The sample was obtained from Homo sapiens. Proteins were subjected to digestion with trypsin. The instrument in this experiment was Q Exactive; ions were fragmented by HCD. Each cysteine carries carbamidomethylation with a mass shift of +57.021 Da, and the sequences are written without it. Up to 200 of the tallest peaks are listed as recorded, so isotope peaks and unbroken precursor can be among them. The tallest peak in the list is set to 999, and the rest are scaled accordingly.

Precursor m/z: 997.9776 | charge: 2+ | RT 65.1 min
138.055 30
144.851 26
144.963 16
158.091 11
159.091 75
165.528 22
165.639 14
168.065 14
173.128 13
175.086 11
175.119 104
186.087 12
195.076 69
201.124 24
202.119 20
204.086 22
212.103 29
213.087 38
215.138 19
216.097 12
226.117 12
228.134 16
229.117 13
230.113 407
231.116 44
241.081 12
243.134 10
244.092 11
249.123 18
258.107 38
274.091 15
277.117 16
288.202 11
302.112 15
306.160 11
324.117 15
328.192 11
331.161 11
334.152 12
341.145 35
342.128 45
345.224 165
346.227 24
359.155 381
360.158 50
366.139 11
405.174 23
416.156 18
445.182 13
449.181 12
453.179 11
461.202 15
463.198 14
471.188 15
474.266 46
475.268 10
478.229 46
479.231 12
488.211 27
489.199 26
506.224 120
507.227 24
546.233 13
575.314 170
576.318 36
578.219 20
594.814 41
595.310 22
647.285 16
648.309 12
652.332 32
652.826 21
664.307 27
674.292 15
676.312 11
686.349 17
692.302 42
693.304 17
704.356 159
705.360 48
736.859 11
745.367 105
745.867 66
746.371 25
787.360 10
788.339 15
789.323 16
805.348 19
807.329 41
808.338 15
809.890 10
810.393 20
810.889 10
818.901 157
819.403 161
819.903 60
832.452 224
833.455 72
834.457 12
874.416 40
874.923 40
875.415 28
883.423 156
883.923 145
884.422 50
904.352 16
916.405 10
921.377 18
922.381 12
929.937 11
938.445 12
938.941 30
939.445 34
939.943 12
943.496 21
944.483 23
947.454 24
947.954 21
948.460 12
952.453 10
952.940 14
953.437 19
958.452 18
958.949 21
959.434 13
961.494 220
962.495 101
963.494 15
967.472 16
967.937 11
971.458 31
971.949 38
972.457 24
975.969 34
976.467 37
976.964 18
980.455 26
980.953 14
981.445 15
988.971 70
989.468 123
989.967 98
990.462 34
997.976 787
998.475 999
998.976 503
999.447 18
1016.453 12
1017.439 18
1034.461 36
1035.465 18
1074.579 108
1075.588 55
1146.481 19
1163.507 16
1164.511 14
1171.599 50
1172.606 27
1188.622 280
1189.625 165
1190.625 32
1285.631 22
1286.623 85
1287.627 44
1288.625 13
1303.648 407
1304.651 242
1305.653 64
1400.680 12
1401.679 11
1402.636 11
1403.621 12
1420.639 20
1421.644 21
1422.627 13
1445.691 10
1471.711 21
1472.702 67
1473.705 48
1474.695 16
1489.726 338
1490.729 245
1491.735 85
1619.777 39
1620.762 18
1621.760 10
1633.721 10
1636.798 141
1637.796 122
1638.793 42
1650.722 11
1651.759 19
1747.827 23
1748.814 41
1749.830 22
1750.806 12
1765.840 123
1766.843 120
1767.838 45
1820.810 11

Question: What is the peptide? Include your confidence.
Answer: TQEFWDNLEKETEGLR
Estimated confidence: near certain

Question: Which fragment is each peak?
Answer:
158.091 → y1-NH3+
159.091 → immonium W
175.119 → y1+
202.119 → a2+
212.103 → b2-H2O+
213.087 → b2-NH3+
215.138 → internal LE-CO
228.134 → internal NL
230.113 → b2+
231.116 → b2+ isotope
243.134 → internal LE
249.123 → internal EF-CO
258.107 → internal QE
277.117 → internal EF
288.202 → y2+
302.112 → internal WD
306.160 → internal FW-CO
331.161 → a3+
334.152 → internal FW
341.145 → b3-H2O+
342.128 → b3-NH3+
345.224 → y3+
346.227 → y3+ isotope
359.155 → b3+
360.158 → b3+ isotope
405.174 → internal QEF
416.156 → internal WDN
449.181 → internal FWD
463.198 → internal EFW
474.266 → y4+
475.268 → y4+ isotope
478.229 → a4+
479.231 → a4+ isotope
488.211 → b4-H2O+
489.199 → b4-NH3+
506.224 → b4+
507.227 → b4+ isotope
575.314 → y5+
576.318 → y5+ isotope
594.814 → y10++
595.310 → y10++ isotope
652.332 → y11++
664.307 → a5+
674.292 → b5-H2O+
686.349 → y6-H2O+
692.302 → b5+
693.304 → b5+ isotope
704.356 → y6+
705.360 → y6+ isotope
736.859 → y12-NH3++
745.367 → y12++
745.867 → y12++ isotope
746.371 → y12++ 2nd isotope
789.323 → b6-H2O+
807.329 → b6+
808.338 → b6+ isotope
809.890 → y13-H2O++
810.393 → y13-NH3++
810.889 → y13-NH3++ isotope
818.901 → y13++
819.403 → y13++ isotope
819.903 → y13++ 2nd isotope
832.452 → y7+
833.455 → y7+ isotope
834.457 → y7+ 2nd isotope
874.416 → y14-H2O++
874.923 → y14-H2O++ isotope
883.423 → y14++
883.923 → y14++ isotope
884.422 → y14++ 2nd isotope
904.352 → b7-NH3+
921.377 → b7+
922.381 → b7+ isotope
938.445 → y15-H2O++
938.941 → y15-NH3++
939.445 → y15-NH3++ isotope
939.943 → y15-NH3++ 2nd isotope
947.454 → y15++
947.954 → y15++ isotope
948.460 → y15++ 2nd isotope
961.494 → y8+
962.495 → y8+ isotope
963.494 → y8+ 2nd isotope
988.971 → prec-H2O++
989.468 → prec-NH3++
989.967 → prec-NH3++ isotope
990.462 → prec-NH3++ 2nd isotope
997.976 → prec++
998.475 → prec++ isotope
998.976 → prec++ 2nd isotope
1016.453 → b8-H2O+
1017.439 → b8-NH3+
1034.461 → b8+
1035.465 → b8+ isotope
1074.579 → y9+
1075.588 → y9+ isotope
1146.481 → b9-NH3+
1163.507 → b9+
1164.511 → b9+ isotope
1171.599 → y10-NH3+
1172.606 → y10-NH3+ isotope
1188.622 → y10+
1189.625 → y10+ isotope
1190.625 → y10+ 2nd isotope
1285.631 → y11-H2O+
1286.623 → y11-NH3+
1287.627 → y11-NH3+ isotope
1288.625 → y11-NH3+ 2nd isotope
1303.648 → y11+
1304.651 → y11+ isotope
1305.653 → y11+ 2nd isotope
1402.636 → b11-H2O+
1403.621 → b11-NH3+
1420.639 → b11+
1421.644 → b11+ isotope
1471.711 → y12-H2O+
1472.702 → y12-NH3+
1473.705 → y12-NH3+ isotope
1489.726 → y12+
1490.729 → y12+ isotope
1491.735 → y12+ 2nd isotope
1619.777 → y13-NH3+
1636.798 → y13+
1637.796 → y13+ isotope
1638.793 → y13+ 2nd isotope
1650.722 → b13+
1747.827 → y14-H2O+
1748.814 → y14-NH3+
1749.830 → y14-NH3+ isotope
1765.840 → y14+
1766.843 → y14+ isotope
1767.838 → y14+ 2nd isotope

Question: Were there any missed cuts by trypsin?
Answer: Yes; the enzyme missed 1, after K10.